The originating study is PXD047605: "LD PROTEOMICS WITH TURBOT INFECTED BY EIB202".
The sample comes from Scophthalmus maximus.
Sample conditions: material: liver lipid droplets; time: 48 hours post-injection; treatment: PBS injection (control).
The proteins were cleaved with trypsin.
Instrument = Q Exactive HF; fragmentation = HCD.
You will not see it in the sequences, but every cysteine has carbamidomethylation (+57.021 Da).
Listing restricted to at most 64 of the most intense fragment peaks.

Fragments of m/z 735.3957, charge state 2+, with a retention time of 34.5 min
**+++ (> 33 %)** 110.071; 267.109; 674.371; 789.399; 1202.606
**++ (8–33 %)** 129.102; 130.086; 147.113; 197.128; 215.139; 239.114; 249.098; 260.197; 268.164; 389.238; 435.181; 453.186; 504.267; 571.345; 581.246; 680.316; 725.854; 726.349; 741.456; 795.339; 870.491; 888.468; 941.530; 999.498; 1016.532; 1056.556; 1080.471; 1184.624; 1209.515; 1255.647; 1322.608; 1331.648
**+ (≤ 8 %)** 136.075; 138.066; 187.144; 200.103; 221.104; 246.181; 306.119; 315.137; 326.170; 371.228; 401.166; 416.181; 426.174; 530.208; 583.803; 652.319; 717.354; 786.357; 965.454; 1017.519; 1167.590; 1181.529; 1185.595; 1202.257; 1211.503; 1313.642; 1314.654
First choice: ITAQDAEGLPVEVK [near certain, 99%]
Formula: C64H108N16O23 | Precursor mass error: -0.3 ppm | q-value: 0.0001 | Precursor neutral mass: 1468.777 Da
Fragment matches:
y1: 147.113
y5: 571.345
y10: 1056.556
y7: 741.456
y1-H2O: 129.102
y8: 870.491
y12: 1255.647
y1-NH3: 130.086
b2-H2O: 197.128
y9: 941.530
b2: 215.139
y11: 1184.624
b3-H2O: 268.164
y7(2+): 371.228
y11-NH3: 1167.590
a2: 187.144
y11-H2O(2+): 583.803
y2: 246.181
internal PVE: 326.170
b8: 786.357